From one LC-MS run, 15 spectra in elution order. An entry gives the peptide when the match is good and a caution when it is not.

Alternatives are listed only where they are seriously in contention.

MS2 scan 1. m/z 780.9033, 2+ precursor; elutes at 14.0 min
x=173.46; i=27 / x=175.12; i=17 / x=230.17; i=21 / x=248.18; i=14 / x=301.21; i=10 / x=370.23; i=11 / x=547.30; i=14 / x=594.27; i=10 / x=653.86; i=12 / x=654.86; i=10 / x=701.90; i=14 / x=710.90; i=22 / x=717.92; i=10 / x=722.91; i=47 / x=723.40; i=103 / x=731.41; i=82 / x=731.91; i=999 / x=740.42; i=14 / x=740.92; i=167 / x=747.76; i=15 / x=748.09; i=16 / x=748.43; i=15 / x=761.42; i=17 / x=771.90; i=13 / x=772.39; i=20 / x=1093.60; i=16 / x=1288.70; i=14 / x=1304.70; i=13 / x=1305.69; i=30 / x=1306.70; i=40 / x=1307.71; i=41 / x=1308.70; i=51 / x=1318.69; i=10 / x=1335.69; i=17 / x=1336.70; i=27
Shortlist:
1) [+229.1629]-AS[+79.9663]K[+229.1629]AASMSNR	0.50
2) other	0.50
Assigned peaks: p-H3PO4++ 731.91 | intact tag 230.17 | p-NH3++ 772.39 | y1 175.12 | y8 1093.60 | y8++ 547.30 | p-H2O++ 771.90 | b2-H3PO4 370.23 | b1 301.21 | y5 594.27

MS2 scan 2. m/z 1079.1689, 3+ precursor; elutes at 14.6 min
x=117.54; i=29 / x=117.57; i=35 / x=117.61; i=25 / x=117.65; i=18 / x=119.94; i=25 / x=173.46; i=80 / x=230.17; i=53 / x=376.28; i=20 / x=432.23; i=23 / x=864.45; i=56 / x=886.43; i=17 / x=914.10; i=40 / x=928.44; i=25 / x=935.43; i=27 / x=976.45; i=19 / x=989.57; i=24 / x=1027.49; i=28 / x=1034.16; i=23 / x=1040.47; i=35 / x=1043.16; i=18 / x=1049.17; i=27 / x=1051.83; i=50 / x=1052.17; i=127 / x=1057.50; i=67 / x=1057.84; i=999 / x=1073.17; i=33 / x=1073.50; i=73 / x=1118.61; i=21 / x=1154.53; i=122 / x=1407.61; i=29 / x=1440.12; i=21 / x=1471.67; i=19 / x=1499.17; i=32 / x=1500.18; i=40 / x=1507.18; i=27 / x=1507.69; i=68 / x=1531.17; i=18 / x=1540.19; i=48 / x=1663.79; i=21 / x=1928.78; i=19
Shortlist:
1) [+229.1629]-SDK[+229.1629]AEEQC[+57.0215]QEHQELDC[+57.0215]TSGM[+15.9949]K[+229.1629] with a sodium ion in place of a proton (+21.982 Da) (unlocalised)	0.40
2) other	0.60
Assigned peaks: p-CH4SO+++ 1057.84 | b15++ 1154.53 | p-NH3+++ 1073.50 | y6-CH4SO 864.45 | intact tag 230.17 | b13++ 1040.47 | p-H2O+++ 1073.17 | y19+++ 935.43 | y6 928.44 | b5 989.57 | b2 432.23 | b10 1663.79 | b6 1118.61 | y1 376.28

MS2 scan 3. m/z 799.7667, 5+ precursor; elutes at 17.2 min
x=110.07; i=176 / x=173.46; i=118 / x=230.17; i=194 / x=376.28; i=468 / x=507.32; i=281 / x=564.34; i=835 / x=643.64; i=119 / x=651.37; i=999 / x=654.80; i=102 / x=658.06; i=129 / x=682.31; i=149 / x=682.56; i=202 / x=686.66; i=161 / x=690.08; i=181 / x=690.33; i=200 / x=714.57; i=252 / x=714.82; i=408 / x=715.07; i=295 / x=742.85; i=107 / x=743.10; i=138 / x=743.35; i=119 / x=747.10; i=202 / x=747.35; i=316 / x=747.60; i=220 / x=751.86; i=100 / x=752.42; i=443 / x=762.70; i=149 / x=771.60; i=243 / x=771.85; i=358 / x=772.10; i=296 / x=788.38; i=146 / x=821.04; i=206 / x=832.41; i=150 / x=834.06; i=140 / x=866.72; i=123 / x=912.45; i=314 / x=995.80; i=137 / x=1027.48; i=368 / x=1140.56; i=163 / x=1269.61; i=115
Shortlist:
1) [+229.1629]-AAS[+79.9663]MSNRSDK[+229.1629]AEEQC[+57.0215]QEHQELDC[+57.0215]TSGMK[+229.1629]	0.35
2) [+229.1629]-AASMS[+79.9663]NRSDK[+229.1629]AEEQC[+57.0215]QEHQELDC[+57.0215]TSGMK[+229.1629]	0.25
3) [+229.1629]-AASMSNRS[+79.9663]DK[+229.1629]AEEQC[+57.0215]QEHQELDC[+57.0215]TSGMK[+229.1629]	0.20
4) other	0.20
These differ only in where the modification sits.
Assigned peaks, taking the likeliest candidate: y4 651.37 | y3 564.34 | y1 376.28 | y5 752.42 | y6 912.45 | y2 507.32 | b17+++ 821.04 | y10-H2O++ 690.33 | intact tag 230.17 | imm. H 110.07 | y8 1140.56 | b18+++ 866.72 | y9 1269.61

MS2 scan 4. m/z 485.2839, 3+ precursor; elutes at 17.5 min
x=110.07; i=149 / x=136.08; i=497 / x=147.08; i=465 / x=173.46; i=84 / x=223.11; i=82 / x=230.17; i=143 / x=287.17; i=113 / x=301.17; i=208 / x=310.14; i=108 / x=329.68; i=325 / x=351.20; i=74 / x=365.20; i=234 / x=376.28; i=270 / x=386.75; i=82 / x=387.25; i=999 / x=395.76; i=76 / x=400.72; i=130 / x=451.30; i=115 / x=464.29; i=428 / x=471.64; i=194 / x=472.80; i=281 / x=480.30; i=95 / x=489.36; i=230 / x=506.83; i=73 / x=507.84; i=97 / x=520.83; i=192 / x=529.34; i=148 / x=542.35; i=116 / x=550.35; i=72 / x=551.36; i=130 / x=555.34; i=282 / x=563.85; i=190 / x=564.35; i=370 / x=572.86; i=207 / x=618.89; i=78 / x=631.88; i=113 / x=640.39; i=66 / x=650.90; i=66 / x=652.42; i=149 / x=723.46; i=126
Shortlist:
1) [+229.1629]-AYHGAAYLK[+229.1629] via the M+2 peak	0.90
Assigned peaks: imm. Y 136.08 | b4++ 329.68 | y1 376.28 | b5++ 365.20 | y2 489.36 | b3++ 301.17 | imm. H 110.07 | y3 652.42 | intact tag 230.17 | b6++ 400.72 | y4 723.46

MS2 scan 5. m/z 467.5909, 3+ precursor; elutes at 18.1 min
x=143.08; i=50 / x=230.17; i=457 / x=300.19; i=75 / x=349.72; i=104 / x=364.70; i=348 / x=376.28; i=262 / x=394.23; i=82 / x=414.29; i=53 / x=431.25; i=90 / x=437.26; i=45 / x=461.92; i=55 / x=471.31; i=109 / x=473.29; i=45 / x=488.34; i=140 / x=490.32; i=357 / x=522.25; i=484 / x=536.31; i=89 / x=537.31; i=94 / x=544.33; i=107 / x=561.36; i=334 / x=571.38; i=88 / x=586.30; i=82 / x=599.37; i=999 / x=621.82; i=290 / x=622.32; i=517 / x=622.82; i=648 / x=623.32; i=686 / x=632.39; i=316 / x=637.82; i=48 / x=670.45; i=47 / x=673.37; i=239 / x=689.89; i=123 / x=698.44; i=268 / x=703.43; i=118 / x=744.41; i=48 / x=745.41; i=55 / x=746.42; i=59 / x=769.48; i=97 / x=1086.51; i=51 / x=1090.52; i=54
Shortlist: not identified

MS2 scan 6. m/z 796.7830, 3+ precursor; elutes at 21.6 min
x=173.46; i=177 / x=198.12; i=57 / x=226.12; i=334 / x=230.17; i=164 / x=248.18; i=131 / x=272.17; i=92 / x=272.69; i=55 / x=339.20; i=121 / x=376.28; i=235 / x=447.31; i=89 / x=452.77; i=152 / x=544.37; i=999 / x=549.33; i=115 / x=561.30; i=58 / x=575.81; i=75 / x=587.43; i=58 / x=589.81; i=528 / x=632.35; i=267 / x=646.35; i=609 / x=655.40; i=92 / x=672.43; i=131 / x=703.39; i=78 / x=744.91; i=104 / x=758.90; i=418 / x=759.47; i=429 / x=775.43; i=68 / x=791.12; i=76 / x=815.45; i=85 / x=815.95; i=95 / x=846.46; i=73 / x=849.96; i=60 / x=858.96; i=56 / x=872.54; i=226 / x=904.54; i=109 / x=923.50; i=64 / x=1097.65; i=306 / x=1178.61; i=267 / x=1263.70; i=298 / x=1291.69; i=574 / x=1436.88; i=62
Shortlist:
1) [+229.1629]-K[+229.1629]MADC[+57.0215]GGLPQISQPAK[+229.1629]	0.99
Assigned peaks: y3 544.37 | b8++ 646.35 | b8 1291.69 | b7++ 589.81 | b10++ 758.90 | PQ internal 226.12 | y8 1097.65 | a8 1263.70 | b7 1178.61 | y1 376.28 | y6 872.54 | intact tag 230.17 | b4++ 452.77 | y4 672.43 | LPQ internal 339.20 | y8++ 549.33 | b4 904.54 | b11++ isotope 815.95 | y4-NH3 655.40 | y2 447.31 | b11++ 815.45 | b12-H2O++ 849.96 | b6++ 561.30 | b1 587.43 | PQ-CO internal 198.12 | b12++ 858.96 | y3++ 272.69

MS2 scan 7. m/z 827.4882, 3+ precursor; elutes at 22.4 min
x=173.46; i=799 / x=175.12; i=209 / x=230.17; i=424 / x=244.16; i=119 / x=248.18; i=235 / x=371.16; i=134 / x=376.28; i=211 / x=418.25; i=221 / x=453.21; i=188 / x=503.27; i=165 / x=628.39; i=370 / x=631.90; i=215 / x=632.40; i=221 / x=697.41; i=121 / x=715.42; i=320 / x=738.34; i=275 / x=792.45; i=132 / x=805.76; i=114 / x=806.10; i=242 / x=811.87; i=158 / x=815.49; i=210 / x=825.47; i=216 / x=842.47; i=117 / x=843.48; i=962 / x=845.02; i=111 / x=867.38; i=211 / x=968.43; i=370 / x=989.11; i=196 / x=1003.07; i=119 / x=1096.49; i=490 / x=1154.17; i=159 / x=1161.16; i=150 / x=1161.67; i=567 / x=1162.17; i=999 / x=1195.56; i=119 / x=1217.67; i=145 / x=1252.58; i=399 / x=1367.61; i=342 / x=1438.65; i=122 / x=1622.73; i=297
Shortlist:
1) [+229.1629]-GTDLEK[+229.1629]DK[+229.1629]IGMEVK[+229.1629] via the M+1 peak	0.50
2) other	0.50
Assigned peaks: intact tag 230.17 | y7++ isotope 632.40 | y7++ 631.90 | y1 376.28 | y11++ 989.11 | b3 503.27 | b7 1217.67 | y5 792.45 | b12++ 1003.07

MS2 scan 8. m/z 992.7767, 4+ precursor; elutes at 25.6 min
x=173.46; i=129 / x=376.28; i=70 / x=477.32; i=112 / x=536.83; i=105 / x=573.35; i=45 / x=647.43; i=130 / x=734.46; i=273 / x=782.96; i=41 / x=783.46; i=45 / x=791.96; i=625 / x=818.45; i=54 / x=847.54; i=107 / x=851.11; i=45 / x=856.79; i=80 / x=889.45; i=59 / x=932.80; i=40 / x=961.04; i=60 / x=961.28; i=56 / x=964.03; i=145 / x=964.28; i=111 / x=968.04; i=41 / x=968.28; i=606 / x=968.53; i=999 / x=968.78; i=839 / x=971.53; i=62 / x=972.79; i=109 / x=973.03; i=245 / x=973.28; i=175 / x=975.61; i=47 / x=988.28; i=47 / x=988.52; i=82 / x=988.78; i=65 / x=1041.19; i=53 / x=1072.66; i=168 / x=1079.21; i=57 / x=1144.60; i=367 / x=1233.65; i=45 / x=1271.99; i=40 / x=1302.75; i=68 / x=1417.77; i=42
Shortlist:
1) [+229.1629]-K[+229.1629]LC[+57.0215]ERPLASS[+79.9663]PPRLYEDDETPGALSGLTK[+229.1629]	0.90
Assigned peaks: p-H3PO4++++ isotope 968.53 | p-H3PO4++++ 2nd isotope 968.78 | b10-H3PO4++ 791.96 | p-H3PO4++++ 968.28 | y19++ 1144.60 | y5 734.46 | y9 1072.66 | y4 647.43 | y2 477.32 | y6 847.54 | y9++ 536.83 | p-NH3++++ 988.52 | y1 376.28 | y11 1302.75 | p-NH3++++ isotope 988.78 | b18+++ 889.45 | b23+++ 1041.19 | p-H2O++++ 988.28 | y8 975.61 | b5++ 573.35 | b17+++ 851.11 | y12 1417.77

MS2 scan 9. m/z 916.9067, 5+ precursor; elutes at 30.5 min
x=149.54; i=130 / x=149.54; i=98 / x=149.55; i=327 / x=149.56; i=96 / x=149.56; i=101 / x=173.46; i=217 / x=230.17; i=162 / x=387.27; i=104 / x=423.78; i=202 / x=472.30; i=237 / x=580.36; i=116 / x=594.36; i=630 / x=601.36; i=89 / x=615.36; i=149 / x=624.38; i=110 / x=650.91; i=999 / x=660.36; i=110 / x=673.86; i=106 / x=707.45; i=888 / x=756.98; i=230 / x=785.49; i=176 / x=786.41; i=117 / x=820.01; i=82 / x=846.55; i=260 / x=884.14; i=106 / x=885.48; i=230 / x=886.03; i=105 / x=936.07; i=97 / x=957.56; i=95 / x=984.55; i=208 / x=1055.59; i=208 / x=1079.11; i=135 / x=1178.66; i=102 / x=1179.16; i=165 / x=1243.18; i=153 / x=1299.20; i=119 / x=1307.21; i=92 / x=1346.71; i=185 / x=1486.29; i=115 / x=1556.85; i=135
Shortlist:
1) [+229.1629]-K[+229.1629]TSAPPFILVGSNVQEAQGWK[+229.1629]PLPGHAVVSQS[+79.9663]DVLR	0.55
2) [+229.1629]-K[+229.1629]TSAPPFILVGSNVQEAQGWK[+229.1629]PLPGHAVVS[+79.9663]QSDVLR	0.40
These differ only in where the modification sits.
Assigned peaks, taking the likeliest candidate: b8++ 650.91 | b9++ 707.45 | b7++ 594.36 | b4 846.55 | b5++ 472.30 | b10++ 756.98 | y8-H3PO4 885.48 | y9-H3PO4 984.55 | y10-H3PO4 1055.59 | b4++ 423.78 | y13-H3PO4 1346.71 | b11++ 785.49 | y20-H3PO4++ isotope 1179.16 | intact tag 230.17 | y21-H3PO4++ 1243.18 | y18-H3PO4++ 1079.11 | y15-H3PO4 1556.85 | y7-H3PO4 786.41 | y13-H3PO4++ 673.86 | b13++ 886.03 | y3 387.27 | y20-H3PO4++ 1178.66 | y16-H3PO4++ 957.56 | y22-H3PO4++ 1307.21 | b12-H2O++ 820.01

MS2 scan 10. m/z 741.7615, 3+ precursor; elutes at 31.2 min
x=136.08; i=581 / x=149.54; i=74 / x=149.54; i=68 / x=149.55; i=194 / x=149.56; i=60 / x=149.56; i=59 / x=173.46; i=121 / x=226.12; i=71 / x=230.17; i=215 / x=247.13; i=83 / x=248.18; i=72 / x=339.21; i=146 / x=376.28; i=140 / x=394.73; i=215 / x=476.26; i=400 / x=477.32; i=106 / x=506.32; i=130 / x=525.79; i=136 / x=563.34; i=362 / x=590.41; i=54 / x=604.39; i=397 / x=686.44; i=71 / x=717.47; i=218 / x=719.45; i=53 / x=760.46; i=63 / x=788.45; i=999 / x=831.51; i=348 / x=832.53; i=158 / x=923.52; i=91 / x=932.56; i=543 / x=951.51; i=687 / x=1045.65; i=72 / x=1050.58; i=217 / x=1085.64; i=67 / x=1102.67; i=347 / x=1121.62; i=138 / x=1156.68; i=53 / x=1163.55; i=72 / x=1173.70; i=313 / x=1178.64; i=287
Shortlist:
1) [+229.1629]-YLGPQYVAGITNLK[+100.0160]K[+229.1629]	0.90
Assigned peaks: b5 788.45 | b6 951.51 | imm. Y 136.08 | y5 932.56 | y2 604.39 | b3 563.34 | y4 831.51 | y7 1102.67 | y8 1173.70 | b9 1178.64 | y3 717.47 | b7 1050.58 | intact tag 230.17 | y1 376.28 | b8 1121.62 | b2 506.32 | a6 923.52 | y6 1045.65 | PQ internal 226.12 | y7-NH3 1085.64 | a5 760.46 | y8-NH3 1156.68

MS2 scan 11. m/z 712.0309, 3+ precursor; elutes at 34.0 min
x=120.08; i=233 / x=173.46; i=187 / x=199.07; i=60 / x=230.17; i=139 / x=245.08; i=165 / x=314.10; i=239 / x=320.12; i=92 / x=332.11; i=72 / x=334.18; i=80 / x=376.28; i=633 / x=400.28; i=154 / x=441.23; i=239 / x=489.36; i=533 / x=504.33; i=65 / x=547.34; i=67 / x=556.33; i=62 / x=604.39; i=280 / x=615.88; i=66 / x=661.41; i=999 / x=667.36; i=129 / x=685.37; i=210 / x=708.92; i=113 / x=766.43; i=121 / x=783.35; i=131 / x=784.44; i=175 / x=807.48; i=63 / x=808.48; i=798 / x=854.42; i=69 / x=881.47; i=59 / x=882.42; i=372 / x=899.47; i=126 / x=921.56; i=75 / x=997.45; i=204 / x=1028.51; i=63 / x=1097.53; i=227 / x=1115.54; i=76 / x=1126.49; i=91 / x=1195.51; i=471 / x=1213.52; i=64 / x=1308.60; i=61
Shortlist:
1) [+229.1629]-AVSS[+79.9663]EVDESLFGDIK[+229.1629]	0.50
2) [+229.1629]-AVS[+79.9663]SEVDESLFGDIK[+229.1629]	0.50
These differ only in where the modification sits.
Assigned peaks, taking the likeliest candidate: y4 661.41 | y5 808.48 | y1 376.28 | y2 489.36 | b9-H2O 1195.51 | b6 882.42 | y3 604.39 | DES-H2O internal 314.10 | imm. F 120.08 | b5-H3PO4 685.37 | b7 997.45 | b6-H3PO4 784.44 | DE internal 245.08 | b2 400.28 | intact tag 230.17 | b5 783.35 | y10-H2O++ 667.36 | b7-H3PO4 899.47 | FGD internal 320.12 | b8 1126.49 | b9-H3PO4 1115.54 | y6 921.56 | DES internal 332.11 | a6 854.42 | b9 1213.52 | b8-H3PO4 1028.51 | b4-H3PO4 556.33 | b10-H2O 1308.60

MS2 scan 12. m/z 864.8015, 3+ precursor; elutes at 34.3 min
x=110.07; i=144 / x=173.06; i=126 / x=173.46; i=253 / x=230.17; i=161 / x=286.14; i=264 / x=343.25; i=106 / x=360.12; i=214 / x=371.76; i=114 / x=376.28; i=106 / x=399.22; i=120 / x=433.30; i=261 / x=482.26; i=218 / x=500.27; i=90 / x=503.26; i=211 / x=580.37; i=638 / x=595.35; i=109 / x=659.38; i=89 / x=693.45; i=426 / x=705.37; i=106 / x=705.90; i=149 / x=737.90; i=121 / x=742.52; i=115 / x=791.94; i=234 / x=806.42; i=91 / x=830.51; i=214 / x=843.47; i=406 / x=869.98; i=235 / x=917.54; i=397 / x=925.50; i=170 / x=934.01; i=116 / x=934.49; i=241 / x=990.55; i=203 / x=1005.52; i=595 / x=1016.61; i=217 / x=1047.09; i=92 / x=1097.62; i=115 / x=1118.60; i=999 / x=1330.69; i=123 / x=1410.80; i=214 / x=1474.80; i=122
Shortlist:
1) [+229.1629]-ISGW[+31.9898]TQALPDM[+15.9949]VVSHLFGK[+229.1629]	0.85
2) other	0.15
Assigned peaks: b8 1118.60 | y3 580.37 | b7 1005.52 | y4 693.45 | p-CH4SO+++ 843.47 | y6 917.54 | y2 433.30 | y7 1016.61 | PDM[+15.9949] internal 360.12 | y11-CH4SO 1410.80 | y5 830.51 | intact tag 230.17 | y11-CH4SO++ 705.90 | imm. H 110.07 | b10 1330.69 | y11 1474.80 | y11++ 737.90 | b1 343.25 | b4 705.37 | y1 376.28 | b5 806.42

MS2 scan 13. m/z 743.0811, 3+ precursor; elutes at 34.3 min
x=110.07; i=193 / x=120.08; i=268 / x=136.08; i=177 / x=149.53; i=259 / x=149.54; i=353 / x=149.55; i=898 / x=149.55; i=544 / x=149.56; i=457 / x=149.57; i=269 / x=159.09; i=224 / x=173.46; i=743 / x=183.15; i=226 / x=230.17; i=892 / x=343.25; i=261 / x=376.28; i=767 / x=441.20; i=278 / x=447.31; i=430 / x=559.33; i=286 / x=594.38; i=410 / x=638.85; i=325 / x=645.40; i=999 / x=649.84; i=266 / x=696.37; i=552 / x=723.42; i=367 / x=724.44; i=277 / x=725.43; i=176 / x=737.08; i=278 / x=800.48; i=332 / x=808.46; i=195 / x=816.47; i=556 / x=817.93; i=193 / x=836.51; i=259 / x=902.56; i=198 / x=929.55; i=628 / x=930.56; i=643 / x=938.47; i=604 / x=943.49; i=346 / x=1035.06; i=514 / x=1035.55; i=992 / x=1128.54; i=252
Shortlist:
1) [+229.1629]-LSEISGIPLDDIEFAK[+229.1629] + a sodium ion in place of a proton (+21.982 Da) (site open)	0.90
Assigned peaks: intact tag 230.17 | y1 376.28 | b7 isotope 930.56 | b7 929.55 | b6 816.47 | y2 447.31 | y3 594.38 | y4 723.42 | b3 559.33 | p-H2O+++ 737.08 | imm. F 120.08 | y9++ 649.84 | b1 343.25 | y5 836.51

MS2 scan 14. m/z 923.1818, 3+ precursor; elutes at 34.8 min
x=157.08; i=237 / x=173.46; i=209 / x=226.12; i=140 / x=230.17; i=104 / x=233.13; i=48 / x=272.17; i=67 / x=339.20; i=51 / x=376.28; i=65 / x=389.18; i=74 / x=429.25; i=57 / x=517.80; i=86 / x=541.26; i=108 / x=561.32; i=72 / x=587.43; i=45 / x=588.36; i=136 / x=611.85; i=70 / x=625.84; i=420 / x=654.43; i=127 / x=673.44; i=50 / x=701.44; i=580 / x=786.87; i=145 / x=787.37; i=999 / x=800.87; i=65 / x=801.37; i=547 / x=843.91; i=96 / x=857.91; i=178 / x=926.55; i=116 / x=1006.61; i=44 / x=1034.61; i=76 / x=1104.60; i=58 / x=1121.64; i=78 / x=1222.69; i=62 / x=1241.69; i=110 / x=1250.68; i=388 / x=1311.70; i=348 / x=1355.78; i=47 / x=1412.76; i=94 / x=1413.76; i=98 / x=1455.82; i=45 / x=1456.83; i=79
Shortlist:
1) [+229.1629]-TGSLLPQLSDITPYQPGDLGLVPR via the M+1 peak	0.90
Assigned peaks: b5 701.44 | y12 1311.70 | b4 588.36 | y6 654.43 | b7 926.55 | b10 1241.69 | PQLSD internal 541.26 | intact tag 230.17 | y13 isotope 1413.76 | y13 1412.76 | b12 isotope 1456.83 | PYQ internal 389.18 | y2 272.17 | LPQ internal 339.20 | a5 673.44 | b12 1455.82

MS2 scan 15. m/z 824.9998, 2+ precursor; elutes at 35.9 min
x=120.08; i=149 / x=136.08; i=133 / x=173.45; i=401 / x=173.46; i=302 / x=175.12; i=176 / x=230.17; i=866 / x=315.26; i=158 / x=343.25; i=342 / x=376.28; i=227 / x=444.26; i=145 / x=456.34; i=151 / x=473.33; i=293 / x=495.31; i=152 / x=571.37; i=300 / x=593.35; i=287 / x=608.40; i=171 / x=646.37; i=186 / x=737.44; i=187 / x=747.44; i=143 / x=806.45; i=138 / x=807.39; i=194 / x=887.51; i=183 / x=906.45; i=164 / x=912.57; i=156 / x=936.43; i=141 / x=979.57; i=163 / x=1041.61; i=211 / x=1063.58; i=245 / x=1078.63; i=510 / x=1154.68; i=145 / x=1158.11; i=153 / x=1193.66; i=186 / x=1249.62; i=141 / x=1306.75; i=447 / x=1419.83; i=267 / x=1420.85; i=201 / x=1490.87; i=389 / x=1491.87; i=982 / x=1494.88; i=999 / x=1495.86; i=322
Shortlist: not identified

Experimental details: Organism(s): Homo sapiens. Recorded for this sample: material: sperm from semen; clinical group: normal. The peptides result from digestion with trypsin. Instrument: Orbitrap Fusion (fragmentation by HCD).